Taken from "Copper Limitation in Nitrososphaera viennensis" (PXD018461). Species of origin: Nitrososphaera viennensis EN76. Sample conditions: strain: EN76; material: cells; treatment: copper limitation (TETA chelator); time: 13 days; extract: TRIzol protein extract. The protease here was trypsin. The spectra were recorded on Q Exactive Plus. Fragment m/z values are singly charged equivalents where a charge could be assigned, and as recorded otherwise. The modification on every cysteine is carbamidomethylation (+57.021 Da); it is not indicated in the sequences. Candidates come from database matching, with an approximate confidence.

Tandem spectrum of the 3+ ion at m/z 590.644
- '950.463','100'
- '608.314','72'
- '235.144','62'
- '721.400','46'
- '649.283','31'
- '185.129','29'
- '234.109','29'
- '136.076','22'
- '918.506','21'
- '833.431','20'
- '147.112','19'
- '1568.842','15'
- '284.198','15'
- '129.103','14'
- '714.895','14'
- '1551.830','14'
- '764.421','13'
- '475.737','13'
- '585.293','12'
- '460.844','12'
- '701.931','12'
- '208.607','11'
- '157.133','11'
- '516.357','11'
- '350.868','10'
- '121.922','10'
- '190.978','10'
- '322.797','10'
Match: HAATINLVPGNSVYGEK
Chance of being right: 0.90
Calculated mass: 1768.9108 Da; Protein match: Fibrillarin-like rRNA/tRNA 2'-O-methyltransferase (flpA, A0A060HKK7); Residues: 29-45; Species: Nitrososphaera viennensis; Measured neutral mass: 1768.910 Da
Annotated peaks: 147.11 y1; 950.46 y9; 475.74 y9²⁺; 608.31 b6; 721.40 b7; 129.10 y1-H2O; 136.08 Imm-Y